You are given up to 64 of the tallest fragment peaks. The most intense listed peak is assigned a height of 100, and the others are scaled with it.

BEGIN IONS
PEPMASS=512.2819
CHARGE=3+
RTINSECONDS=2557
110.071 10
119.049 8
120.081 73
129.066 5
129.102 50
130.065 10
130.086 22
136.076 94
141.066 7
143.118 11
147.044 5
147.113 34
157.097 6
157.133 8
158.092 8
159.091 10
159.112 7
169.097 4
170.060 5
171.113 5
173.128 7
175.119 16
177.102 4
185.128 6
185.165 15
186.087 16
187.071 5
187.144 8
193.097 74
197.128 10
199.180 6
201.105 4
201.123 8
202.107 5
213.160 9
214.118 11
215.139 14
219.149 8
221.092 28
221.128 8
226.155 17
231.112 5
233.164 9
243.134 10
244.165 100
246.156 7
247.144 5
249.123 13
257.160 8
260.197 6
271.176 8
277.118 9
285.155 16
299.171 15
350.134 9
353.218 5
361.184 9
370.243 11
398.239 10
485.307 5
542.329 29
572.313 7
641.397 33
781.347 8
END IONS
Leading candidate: GYEFVNAIVGGAIPK [0.99]
Formula: C72H111N17O20 | Theoretical neutral mass: 1533.8191 Da | Explained intensity: 75% | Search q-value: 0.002 | Measured neutral mass: 1533.824 Da
Annotation:
y2 244.165
imm(Y) 136.076
a2 193.097
imm(F) 120.081
y1-H2O 129.102
y1 147.113
y7 641.397
y6 542.329
b2 221.092
y1-NH3 130.086
y2-H2O 226.155
internal NA 186.087
internal VNA 285.155
internal IV-CO 185.165
internal NAI 299.171
internal EF-CO 249.123
internal VN 214.118
internal VNAI 398.239
b3 350.134
internal EF 277.118
internal FVN 361.184
internal IV 213.160
internal NA-CO 158.092
internal AI-CO 157.133
b7 781.347
internal FV-CO 219.149
internal AI 185.128
internal VG 157.097
internal FV 247.144
internal GA 129.066
y5 485.307

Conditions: Peptides were generated by digestion with trypsin. Acquisition details: instrument Q Exactive, fragmentation HCD.